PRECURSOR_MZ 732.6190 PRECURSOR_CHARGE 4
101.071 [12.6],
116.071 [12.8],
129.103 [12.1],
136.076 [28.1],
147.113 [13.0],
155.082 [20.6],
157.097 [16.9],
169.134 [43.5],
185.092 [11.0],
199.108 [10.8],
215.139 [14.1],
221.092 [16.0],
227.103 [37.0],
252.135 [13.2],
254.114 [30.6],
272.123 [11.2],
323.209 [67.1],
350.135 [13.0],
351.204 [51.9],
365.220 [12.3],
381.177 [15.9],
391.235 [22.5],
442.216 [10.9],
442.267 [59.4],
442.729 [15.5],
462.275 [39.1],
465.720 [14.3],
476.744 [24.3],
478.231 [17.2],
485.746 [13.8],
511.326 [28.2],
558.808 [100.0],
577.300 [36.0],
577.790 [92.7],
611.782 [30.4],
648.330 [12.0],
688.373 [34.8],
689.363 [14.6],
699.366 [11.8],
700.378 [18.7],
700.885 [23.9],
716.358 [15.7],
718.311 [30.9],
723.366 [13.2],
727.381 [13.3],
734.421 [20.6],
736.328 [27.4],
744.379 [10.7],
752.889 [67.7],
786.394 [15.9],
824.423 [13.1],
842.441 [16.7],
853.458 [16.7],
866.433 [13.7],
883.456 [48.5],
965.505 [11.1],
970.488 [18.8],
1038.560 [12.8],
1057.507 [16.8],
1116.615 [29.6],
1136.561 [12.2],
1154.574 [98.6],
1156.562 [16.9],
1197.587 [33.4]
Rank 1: YGGSVGSQPPPVAPEPGPVPSSPSQEPPTK (prob. 0.90)
PTMs: none; Precursor mass error: +4.1 ppm; Share of listed intensity explained: 63%; Observed mass: 2926.447 Da; Order not fixed by the main ion series: Y1-G2, G3-Q8, P9-A13, P14-E15, P16-V19, Q25-E26, P27-T29
Ions assigned: 101.07 = immonium Q; 116.07 = y2-NH3²⁺; 129.10 = y1-H2O; 136.08 = immonium Y; 147.11 = y1; 155.08 = internal-PG; 157.10 = internal-VG; 185.09 = internal-PS; 199.11 = internal-PT; 221.09 = b2; 227.10 = internal-PE; 252.14 = internal-PGP; 254.11 = internal-PSS-H2O; 272.12 = internal-PSS; 351.20 = internal-PGPV; 365.22 = internal-PPVA; 381.18 = internal-PEPG; 391.24 = internal-PPPV; 442.27 = y4; 462.28 = internal-PPPVA; 476.74 = y9-H2O²⁺; 478.23 = internal-PEPGP; 485.75 = y9²⁺; 577.30 = internal-PEPGPV; 577.79 = y11²⁺; 699.37 = y6; 718.31 = b8-H2O; 736.33 = b8; 744.38 = y15-NH3²⁺; 752.89 = y15²⁺; 786.39 = y7; 866.43 = y8-NH3; 883.46 = y8; 970.49 = y9; 1057.51 = y10; 1136.56 = y11-H2O; 1154.57 = y11; 1197.59 = b13

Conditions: This sample is of Homo sapiens origin. Digest: trypsin. Fragmented using HCD.